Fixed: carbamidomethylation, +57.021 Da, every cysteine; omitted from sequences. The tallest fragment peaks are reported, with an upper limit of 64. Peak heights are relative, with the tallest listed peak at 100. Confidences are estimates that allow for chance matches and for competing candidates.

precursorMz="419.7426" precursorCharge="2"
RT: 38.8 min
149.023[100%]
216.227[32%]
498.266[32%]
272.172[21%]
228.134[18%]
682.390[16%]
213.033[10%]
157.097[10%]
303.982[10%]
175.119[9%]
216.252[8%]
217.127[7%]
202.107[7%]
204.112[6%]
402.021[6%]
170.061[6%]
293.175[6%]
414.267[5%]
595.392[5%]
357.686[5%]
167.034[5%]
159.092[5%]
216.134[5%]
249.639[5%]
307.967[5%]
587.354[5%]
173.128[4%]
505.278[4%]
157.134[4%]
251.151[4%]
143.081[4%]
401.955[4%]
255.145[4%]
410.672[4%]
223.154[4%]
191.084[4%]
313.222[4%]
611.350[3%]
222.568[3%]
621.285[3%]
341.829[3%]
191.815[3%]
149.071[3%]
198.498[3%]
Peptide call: GVALPEPR
Confidence: very strong
Chemical formula: C37H63N11O11; Monoisotopic mass: 837.4709 Da; Precursor mass error: -0.2 ppm; Matched intensity: 29%; Bond coverage: 5 of 7; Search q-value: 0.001; Protein match: Large ribosomal subunit protein mL44 (mrpl44, F1RB48); Position in protein: 247-254; Measured neutral mass: 837.471 Da
Fragment matches: 498.266 is y(4); 272.172 is y(2); 228.134 is b(3); 682.390 is y(6); 157.097 is b(2); 175.119 is y(1); 249.639 is y(4)++; 255.145 is y(2)-NH3; 611.350 is y(5)

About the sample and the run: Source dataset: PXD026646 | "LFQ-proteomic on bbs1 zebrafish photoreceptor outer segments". The analysed material came from Danio rerio. Recorded for this sample: material: photoreceptor outer segments (retina); genotype: bbs1 knockout; time: adult, 5 months; extract: sucrose gradient enriched outer segments. Digest: trypsin. Spectra from Q Exactive HF, fragmentation method HCD.